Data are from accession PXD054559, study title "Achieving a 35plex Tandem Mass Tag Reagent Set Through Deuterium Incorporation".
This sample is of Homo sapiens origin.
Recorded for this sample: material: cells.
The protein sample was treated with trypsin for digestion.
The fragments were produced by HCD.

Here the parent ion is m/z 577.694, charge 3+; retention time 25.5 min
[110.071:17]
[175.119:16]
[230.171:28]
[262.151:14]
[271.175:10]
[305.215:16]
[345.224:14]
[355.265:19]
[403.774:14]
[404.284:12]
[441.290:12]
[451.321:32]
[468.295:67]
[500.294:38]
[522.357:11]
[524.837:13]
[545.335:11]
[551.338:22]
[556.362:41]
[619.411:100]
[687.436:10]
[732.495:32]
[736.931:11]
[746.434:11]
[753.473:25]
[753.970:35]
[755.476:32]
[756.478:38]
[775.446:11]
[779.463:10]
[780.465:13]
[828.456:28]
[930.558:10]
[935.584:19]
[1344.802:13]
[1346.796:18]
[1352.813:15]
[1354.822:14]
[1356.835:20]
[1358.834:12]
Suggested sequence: [TMTpro]-K[TMTpro]M[Oxidation]DIPAK[TMTpro]
Conf.: confident, 99%
Theoretical neutral mass: 1730.0582 Da
Share of listed intensity explained: 34%
Cleavages seen: 4 of 6
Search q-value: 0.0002
Precursor neutral mass: 1730.060 Da
Order taken from the database: K1-D3
Matched peaks:
305.215,tag ion
451.321,y1
500.294,b3++
522.357,y2
556.362,parent-CH4SO+++
619.411,y3
732.495,y4
930.558,y6-CH4SO
935.584,b3-CH4SO